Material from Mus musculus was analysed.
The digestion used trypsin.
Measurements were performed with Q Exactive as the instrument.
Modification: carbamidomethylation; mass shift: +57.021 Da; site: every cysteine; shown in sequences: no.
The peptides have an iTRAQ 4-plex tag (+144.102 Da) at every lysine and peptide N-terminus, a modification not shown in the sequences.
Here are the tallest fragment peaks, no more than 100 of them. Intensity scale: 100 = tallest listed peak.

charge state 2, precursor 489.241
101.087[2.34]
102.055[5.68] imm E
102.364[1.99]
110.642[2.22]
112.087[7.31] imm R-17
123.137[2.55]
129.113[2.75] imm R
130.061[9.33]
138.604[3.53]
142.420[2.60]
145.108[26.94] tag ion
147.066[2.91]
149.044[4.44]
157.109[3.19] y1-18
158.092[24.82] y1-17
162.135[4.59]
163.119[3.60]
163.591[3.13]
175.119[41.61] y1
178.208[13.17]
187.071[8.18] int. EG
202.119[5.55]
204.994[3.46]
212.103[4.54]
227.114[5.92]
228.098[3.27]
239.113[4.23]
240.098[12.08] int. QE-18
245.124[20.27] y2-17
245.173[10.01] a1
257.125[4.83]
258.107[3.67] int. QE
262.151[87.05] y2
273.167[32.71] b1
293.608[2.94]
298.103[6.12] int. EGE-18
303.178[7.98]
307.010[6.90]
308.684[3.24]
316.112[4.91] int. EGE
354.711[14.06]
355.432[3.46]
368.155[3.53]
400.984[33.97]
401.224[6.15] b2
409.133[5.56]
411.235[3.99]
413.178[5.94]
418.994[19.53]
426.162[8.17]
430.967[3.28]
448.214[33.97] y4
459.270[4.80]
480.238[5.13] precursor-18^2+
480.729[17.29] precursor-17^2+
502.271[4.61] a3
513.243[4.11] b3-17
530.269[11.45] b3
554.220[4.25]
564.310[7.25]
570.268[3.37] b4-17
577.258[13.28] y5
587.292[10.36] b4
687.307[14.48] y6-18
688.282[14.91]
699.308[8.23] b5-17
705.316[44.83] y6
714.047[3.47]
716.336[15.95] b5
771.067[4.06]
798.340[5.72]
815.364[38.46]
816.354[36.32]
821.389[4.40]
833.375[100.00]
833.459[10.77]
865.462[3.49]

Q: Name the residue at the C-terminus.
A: It is arginine (R).

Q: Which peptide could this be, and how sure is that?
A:
1. QQEGESR [high]

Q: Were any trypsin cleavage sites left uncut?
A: None were missed.

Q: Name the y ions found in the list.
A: y1, y2, y4, y5 and y6.